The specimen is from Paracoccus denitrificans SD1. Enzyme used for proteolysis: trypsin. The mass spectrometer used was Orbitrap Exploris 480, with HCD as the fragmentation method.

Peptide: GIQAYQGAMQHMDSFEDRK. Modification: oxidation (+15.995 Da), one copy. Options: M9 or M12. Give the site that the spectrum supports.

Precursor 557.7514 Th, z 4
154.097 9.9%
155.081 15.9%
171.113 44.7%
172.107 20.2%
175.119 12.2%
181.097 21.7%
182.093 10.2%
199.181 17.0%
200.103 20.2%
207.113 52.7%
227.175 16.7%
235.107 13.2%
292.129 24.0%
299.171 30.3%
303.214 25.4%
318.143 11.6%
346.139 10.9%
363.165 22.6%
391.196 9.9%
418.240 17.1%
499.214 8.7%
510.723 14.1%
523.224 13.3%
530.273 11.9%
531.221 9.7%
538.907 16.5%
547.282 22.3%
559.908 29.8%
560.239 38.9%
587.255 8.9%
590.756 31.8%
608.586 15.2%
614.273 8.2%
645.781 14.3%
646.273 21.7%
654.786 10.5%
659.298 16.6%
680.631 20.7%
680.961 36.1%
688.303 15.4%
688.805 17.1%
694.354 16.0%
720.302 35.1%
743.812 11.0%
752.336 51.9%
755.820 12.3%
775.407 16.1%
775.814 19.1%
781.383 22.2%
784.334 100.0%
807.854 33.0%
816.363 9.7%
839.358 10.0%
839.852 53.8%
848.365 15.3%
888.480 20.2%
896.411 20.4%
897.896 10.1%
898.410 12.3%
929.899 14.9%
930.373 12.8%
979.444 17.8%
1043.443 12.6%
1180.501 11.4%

The modification must be on M12, not on M9, to fit y9²⁺ at 590.756, y8 at 1043.443 and y9 at 1180.501. The location is M12: GIQAYQGAMQHM(+15.99)DSFEDRK.

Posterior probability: 99%
Peak labels:
* 784.33 = y13²⁺
* 839.85 = y14-NH3²⁺
* 207.11 = int(AY-CO)
* 752.34 = y13-CH4SO²⁺
* 171.11 = b2
* 720.30 = y11²⁺
* 590.76 = y9²⁺
* 299.17 = b3
* 303.21 = y2
* 292.13 = int(YQ)
* 363.17 = int(QAY)
* 547.28 = y4
* 781.38 = y6
* 646.27 = y10-NH3²⁺
* 896.41 = y7
* 200.10 = int(QA)
* 172.11 = int(QA-CO)
* 775.81 = y13-NH3²⁺
* 979.44 = y8-CH4SO
* 418.24 = y3
* 688.81 = y11-CH4SO²⁺ M+1
* 694.35 = y5
* 688.30 = y11-CH4SO²⁺
* 848.37 = y14²⁺
* 929.90 = y15²⁺
* 645.78 = y10-H2O²⁺
* 523.22 = y13³⁺
* 235.11 = int(AY)
* 1043.44 = y8
* 755.82 = y12²⁺
* 1180.50 = y9
* 654.79 = y10²⁺
* 897.90 = y15-CH4SO²⁺
* 839.36 = y14-H2O²⁺
* 391.20 = y6²⁺
* 816.36 = y14-CH4SO²⁺